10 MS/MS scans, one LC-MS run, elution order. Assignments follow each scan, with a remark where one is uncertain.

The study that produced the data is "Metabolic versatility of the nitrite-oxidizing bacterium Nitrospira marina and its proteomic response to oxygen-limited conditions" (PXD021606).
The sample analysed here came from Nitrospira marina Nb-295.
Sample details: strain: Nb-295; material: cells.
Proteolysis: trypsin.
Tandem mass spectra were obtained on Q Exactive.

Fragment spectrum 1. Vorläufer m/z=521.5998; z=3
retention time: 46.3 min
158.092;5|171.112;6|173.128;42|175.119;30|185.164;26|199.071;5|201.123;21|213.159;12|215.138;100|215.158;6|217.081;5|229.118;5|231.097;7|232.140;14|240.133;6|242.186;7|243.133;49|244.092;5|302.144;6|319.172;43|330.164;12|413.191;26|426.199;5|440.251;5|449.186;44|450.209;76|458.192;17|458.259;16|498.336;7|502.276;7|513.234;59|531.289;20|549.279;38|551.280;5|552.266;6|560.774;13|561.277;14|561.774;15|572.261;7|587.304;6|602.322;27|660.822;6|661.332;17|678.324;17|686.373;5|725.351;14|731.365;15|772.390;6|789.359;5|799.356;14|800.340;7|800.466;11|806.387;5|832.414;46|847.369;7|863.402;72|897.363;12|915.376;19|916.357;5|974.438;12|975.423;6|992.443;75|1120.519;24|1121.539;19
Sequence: no reliable match
Precursor neutral mass: 1561.778 Da

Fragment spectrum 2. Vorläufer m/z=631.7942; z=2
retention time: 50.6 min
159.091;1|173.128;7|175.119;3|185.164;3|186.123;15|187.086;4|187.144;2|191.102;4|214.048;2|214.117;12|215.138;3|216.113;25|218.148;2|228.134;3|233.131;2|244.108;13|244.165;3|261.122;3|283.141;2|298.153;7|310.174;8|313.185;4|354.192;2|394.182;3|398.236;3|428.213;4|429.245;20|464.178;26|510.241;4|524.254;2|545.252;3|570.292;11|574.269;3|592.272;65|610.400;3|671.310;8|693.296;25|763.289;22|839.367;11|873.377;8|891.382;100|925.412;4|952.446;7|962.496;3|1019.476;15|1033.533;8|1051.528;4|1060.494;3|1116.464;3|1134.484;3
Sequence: GWKPSDPYYK, carrying a sodium ion in place of a proton (+21.982 Da) at an undetermined site (high, 90%)
Precursor neutral mass: 1261.574 Da
Fragment ions: 891.382 y7, 693.296 b6, 216.113 a2, 1019.476 y8, 244.108 b2, 570.292 y4, 873.377 y7-H2O, 310.174 y2, 313.185 KPS internal, 510.241 y8(2+), 1116.464 b9, 261.122 PY internal, 354.192 b3-H2O, 159.091 immonium W

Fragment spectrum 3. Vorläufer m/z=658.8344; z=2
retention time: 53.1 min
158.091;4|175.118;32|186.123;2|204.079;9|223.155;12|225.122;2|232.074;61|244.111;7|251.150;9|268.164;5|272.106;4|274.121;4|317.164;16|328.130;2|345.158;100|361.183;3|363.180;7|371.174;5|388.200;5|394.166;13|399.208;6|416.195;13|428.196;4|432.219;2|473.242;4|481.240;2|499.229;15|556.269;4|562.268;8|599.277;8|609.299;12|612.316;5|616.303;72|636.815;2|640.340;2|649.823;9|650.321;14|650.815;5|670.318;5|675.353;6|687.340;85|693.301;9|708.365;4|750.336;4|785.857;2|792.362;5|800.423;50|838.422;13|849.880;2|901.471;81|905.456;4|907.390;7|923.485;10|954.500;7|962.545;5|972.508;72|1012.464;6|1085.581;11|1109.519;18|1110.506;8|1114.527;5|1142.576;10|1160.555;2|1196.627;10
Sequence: GC[+71.0371]LATLAPGETGR (moderate, 70%); alternatively something else (very low, 30%)
Precursor neutral mass: 1315.654 Da
Fragment ions: 345.158 b3, 687.340 y7, 901.471 y9, 616.303 y6, 972.508 y10, 232.074 b2, 800.423 y8, 175.118 y1, 317.164 a3, 499.229 b5-H2O, 650.321 prec-NH3(2+), 416.195 b4, 204.079 a2, 649.823 prec-H2O(2+), 599.277 y6-NH3, 954.500 y10-H2O, 388.200 a4, 612.316 b6-H2O, 670.318 y7-NH3, 158.091 y1-NH3

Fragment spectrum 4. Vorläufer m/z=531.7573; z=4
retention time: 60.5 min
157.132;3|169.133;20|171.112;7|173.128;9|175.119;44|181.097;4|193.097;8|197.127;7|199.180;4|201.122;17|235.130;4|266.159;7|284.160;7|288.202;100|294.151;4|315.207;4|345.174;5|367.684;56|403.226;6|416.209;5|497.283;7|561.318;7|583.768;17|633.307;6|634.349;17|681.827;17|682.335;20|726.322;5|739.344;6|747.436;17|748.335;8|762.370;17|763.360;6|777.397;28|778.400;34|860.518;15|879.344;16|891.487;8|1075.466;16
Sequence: HKEGYFPVAPTDTQQDIR plus a sodium ion in place of a proton (+21.982 Da), site not determined (low, 40%); alternatively something else (low, 60%)
Precursor neutral mass: 2123.000 Da
Fragment ions: 288.202 y2, 175.119 y1, 682.335 y12(2+) 13C, 583.768 y10(2+), 762.370 b6, 681.827 y12(2+), 266.159 b2, 633.307 y11(2+), 403.226 y3

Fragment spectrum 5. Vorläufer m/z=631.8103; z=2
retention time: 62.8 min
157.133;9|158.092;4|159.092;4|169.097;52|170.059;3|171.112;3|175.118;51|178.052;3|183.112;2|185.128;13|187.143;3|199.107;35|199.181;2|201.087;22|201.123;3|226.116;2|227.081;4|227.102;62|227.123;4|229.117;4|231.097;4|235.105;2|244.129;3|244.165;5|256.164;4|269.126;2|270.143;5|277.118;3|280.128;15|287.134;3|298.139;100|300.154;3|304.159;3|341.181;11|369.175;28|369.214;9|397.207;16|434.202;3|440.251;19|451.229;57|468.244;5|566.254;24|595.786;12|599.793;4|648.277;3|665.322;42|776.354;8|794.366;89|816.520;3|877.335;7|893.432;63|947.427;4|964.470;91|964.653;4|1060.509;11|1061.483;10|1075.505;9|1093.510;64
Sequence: APDAIEVDFER with an M+1 precursor (very high, 98%)
Calculated monoisotopic mass: 1260.5986 Da
Matched intensity: 48%
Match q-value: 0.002
Precursor neutral mass: 1261.606 Da (M+1 peak)
Fragment ions: 794.366 y6, 1093.510 y9, 451.229 y3, 169.097 b2, 175.118 y1, 665.322 y5, 566.254 y4, 440.251 a5, 397.207 PDAI internal, 185.128 AI internal, 595.786 y10(2+), 157.133 AI-CO internal, 1075.505 y9-H2O, 776.354 y6-H2O, 468.244 b5, 158.092 y1-NH3, 229.117 EV internal, 201.123 EV-CO internal, 304.159 y2, 434.202 y3-NH3, 300.154 DAI internal, 287.134 y2-NH3, 277.118 FE internal

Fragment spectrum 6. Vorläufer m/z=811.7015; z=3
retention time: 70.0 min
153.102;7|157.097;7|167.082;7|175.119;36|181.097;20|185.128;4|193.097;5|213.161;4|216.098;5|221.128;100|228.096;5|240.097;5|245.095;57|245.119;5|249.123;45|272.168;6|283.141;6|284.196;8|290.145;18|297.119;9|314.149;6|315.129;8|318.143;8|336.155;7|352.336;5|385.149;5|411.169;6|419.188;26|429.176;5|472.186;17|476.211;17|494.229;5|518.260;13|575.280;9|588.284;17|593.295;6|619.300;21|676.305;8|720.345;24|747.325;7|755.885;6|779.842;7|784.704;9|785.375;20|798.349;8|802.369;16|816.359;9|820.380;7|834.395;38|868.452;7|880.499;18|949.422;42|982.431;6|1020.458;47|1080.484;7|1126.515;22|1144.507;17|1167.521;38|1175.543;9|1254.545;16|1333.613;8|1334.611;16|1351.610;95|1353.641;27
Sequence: TFSTGVNGTPM[+15.9949]PSFADSTSIEDR (high, 85%); alternatively TFSTGVNGTPM[+15.9949]PSFADSTTVDER (very low, 5%)
Different peptides fit this precursor.
Calculated monoisotopic mass: 2432.0802 Da
Matched intensity: 31%
Precursor neutral mass: 2432.083 Da
Fragment ions, taking the likeliest candidate: 221.128 a2, 249.123 b2, 175.119 y1, 419.188 y3, 720.345 y6, 619.300 y5, 290.145 y2, 476.211 b5-H2O, 575.280 b6-H2O, 318.143 b3-H2O, 747.325 b8-NH3, 336.155 b3, 593.295 b6, 494.229 b5

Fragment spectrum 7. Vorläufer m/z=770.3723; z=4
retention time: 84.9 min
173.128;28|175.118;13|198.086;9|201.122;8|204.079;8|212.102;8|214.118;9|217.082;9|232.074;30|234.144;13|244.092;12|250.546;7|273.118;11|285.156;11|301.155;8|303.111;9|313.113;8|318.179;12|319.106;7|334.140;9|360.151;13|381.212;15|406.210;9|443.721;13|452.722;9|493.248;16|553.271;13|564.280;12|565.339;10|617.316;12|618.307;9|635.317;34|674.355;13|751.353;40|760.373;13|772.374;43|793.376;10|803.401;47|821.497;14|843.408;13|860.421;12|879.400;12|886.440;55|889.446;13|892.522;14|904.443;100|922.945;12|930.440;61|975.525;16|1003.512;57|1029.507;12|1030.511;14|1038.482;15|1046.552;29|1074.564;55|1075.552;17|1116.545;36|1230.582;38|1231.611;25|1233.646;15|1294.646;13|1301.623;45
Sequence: not identified
Precursor neutral mass: 3077.460 Da

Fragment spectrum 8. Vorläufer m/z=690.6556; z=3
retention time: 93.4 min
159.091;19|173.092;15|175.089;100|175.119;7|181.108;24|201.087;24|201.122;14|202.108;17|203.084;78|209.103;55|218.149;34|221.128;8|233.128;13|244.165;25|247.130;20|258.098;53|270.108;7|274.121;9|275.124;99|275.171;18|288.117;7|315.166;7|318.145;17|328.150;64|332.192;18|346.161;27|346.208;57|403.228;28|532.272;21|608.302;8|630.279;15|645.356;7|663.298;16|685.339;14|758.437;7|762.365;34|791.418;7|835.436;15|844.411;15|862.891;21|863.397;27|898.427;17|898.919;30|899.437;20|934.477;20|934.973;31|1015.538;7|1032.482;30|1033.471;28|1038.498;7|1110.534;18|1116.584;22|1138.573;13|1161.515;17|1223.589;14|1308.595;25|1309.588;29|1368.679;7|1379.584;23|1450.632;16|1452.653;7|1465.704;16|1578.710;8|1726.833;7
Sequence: HHAPYGVFEGMTIFDAGAK and a sodium ion in place of a proton (+21.982 Da), position not fixed by the fragments (high, 90%)
Precursor neutral mass: 2068.945 Da
Fragment ions: 275.124 b2, 328.150 b3-H2O, 346.208 y4, 762.365 b7, 218.149 y2, 1032.482 y10, 1309.588 b12-H2O, 863.397 b15(2+) 13C, 346.161 b3, 1308.595 y12, 862.891 b15(2+), 247.130 a2, 275.171 y3, 1161.515 y11, 318.145 PYG internal, 898.427 y17(2+), 663.298 b6, 844.411 y8, 630.279 y6, 201.122 y2-NH3, 1038.498 b9

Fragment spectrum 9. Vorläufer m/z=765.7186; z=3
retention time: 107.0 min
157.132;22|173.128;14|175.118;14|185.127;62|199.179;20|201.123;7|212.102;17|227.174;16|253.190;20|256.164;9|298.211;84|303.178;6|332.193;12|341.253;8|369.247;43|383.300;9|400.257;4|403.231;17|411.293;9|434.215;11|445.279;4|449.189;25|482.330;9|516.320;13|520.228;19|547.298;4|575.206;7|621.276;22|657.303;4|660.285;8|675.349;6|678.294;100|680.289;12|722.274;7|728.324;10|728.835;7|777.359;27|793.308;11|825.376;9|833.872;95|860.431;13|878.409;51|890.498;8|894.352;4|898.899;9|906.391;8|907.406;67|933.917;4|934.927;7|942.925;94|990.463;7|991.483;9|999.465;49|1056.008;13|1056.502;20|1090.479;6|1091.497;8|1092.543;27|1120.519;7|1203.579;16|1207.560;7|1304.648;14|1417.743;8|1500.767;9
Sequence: LAIIAFPNPEDTITVGTAGC[+57.0215]GR plus a sodium ion in place of a proton (+21.982 Da), site not determined (high, 90%)
Precursor neutral mass: 2294.134 Da
Fragment ions: 678.294 y7, 833.872 y16(2+), 942.925 y18(2+), 298.211 b3, 907.406 y17(2+), 185.127 b2, 878.409 y9, 999.465 y19(2+), 369.247 AIIA internal, 777.359 y8, 1092.543 y11, 449.189 y4, 157.132 a2, 621.276 y6, 1056.502 y20(2+) 13C, 199.179 II-CO internal, 520.228 y5, 212.102 PN internal, 227.174 II internal, 175.118 y1, 173.128 TV-CO internal, 1304.648 b12, 1056.008 y20(2+), 332.193 IAF internal, 728.324 y14(2+), 991.483 y10, 411.293 b4, 482.330 b5, 1500.767 b14-H2O, 383.300 a4, 898.899 y17-NH3(2+), 660.285 y7-H2O, 990.463 y19-H2O(2+), 575.206 PNPE[+21.9819]D internal, 201.123 TV internal, 1207.560 y12, 933.917 y18-H2O(2+), 445.279 IIAF internal

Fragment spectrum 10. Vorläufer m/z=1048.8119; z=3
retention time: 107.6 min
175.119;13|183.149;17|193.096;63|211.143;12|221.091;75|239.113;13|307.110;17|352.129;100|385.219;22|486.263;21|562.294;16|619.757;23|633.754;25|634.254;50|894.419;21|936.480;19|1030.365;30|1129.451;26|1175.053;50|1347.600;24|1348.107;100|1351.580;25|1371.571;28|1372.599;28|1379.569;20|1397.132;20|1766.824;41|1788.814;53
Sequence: GYMVSEEPDVHLPLALC[+57.0215]C[+57.0215]DGFFVTHTK, carrying a sodium ion in place of a proton (+21.982 Da) at an undetermined site (low, 40%); alternatively something else (low, 60%)
Precursor neutral mass: 3143.414 Da
Fragment ions: 352.129 b3, 221.091 b2, 193.096 a2, 1175.053 y20(2+), 1030.365 b9, 1371.571 y11, 1129.451 b10, 1351.580 a12, 633.754 b11(2+), 1347.600 y23(2+), 385.219 y3, 486.263 y4, 1397.132 y24(2+), 1379.569 b12, 936.480 y8, 183.149 LP-CO internal, 239.113 TH internal, 211.143 LP internal